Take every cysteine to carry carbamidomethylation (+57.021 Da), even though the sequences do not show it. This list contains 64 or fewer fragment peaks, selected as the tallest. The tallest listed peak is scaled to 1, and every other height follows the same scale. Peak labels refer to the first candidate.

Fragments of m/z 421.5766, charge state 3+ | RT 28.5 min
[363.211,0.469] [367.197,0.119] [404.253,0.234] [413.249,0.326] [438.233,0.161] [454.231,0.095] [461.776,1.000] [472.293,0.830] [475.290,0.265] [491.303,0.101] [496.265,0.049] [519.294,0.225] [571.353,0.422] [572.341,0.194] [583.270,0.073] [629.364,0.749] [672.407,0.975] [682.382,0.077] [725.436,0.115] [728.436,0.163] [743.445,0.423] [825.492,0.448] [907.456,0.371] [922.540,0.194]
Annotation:
404.253 → y4
475.290 → y5
572.341 → y6
629.364 → y7
728.436 → y8
825.492 → y9
413.249 → y9^2
922.540 → y10
461.776 → y10^2
438.233 → b5
367.197 → TPAP internal
519.294 → PAPPVG internal
Matches:
1. ATPAPPVGPALGSK: 99%
Error: +3.9 ppm | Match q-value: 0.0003 | Observed mass: 1261.708 Da | Order not shown by the fragments: A1-A4, L11-K14

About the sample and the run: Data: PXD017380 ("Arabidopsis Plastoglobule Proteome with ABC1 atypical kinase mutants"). Organism: Arabidopsis thaliana. Experimental condition: strain: Col-0; time: 2.5 weeks growth; medium: soil, 16 hour photoperiod. Proteins were digested with trypsin. MS used: Q Exactive.